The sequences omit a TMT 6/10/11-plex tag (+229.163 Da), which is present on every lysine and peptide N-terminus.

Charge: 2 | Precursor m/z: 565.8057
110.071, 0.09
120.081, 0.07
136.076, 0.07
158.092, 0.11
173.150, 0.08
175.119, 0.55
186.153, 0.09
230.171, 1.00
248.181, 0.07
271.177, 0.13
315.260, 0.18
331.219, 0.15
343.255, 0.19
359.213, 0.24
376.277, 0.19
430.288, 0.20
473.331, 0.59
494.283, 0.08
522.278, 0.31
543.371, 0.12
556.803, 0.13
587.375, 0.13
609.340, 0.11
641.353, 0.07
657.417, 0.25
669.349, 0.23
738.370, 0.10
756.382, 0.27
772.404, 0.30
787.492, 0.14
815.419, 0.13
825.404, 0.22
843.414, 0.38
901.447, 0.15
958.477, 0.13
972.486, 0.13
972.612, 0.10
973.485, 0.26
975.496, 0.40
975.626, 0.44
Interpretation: EYFSSLR
Chance of being right: 0.99
Close rivals: none close
Modified residues: only the fixed ones
Calculated monoisotopic mass: 1129.5971 Da
Error: -0.2 ppm
Cleavages seen: 6 of 6
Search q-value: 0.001
Order not fixed by the main ion series: none
Ion assignments:
mz,ion
175.119,y1
609.340,y5
772.404,y6
359.213,b1
522.278,b2
669.349,b3
756.382,b4
843.414,b5
158.092,y1-NH3
271.177,y2-NH3
738.370,b4-H2O
825.404,b5-H2O
331.219,a1
494.283,a2
641.353,a3
815.419,a5
556.803,p-H2O^2
120.081,Imm-F
136.076,Imm-Y
230.171,cleaved tag

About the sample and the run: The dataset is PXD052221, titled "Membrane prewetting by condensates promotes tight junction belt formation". Organism of origin: Canis lupus familiaris. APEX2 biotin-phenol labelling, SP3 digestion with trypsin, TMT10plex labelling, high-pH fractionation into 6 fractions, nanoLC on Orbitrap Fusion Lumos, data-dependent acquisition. Conditions of this sample: strain: MDCK-II. Digestion of the proteins employed trypsin. MS instrument: Orbitrap Fusion Lumos.